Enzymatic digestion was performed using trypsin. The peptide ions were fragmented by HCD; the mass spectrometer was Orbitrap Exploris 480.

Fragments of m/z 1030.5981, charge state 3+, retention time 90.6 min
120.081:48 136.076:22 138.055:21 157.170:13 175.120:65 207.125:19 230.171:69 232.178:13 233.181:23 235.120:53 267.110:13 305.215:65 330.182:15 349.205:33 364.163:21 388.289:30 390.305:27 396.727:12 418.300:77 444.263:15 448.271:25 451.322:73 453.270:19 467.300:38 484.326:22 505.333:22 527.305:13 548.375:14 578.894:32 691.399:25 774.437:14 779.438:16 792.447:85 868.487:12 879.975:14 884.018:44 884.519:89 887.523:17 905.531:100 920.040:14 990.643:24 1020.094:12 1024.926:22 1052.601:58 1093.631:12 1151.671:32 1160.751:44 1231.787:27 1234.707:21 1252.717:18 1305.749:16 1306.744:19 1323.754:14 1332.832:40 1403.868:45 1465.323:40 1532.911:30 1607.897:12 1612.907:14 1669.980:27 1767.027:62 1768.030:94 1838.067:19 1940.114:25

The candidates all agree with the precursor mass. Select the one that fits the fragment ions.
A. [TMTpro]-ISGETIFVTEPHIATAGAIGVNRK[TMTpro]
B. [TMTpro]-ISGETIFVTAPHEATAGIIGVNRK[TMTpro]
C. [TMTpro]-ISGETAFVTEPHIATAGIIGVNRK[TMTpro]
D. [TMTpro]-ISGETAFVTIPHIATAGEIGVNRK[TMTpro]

Answer: B ([TMTpro]-ISGETIFVTAPHEATAGIIGVNRK[TMTpro]).

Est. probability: 0.99
Peak annotations:
mz,ion
120.081,immonium F
207.125,internal PH-CO
235.120,internal PH
267.110,internal HE
305.215,intact tag
364.163,internal PHE
390.305,a1
418.300,b1
451.322,y1
505.333,b2
691.399,b4
774.437,b5-H2O
779.438,b12^2
792.447,b5
884.018,y14^2
884.519,y14^2 13C
887.523,b6-H2O
905.531,b6
990.643,y6
1024.926,p-NH3^3
1052.601,b7
1151.671,b8
1160.751,y8
1231.787,y9
1234.707,b9-H2O
1252.717,b9
1305.749,b10-H2O
1306.744,b10-H2O 13C
1323.754,b10
1332.832,y10
1403.868,y11
1532.911,y12
1669.980,y13
1767.027,y14
1768.030,y14 13C
1838.067,y15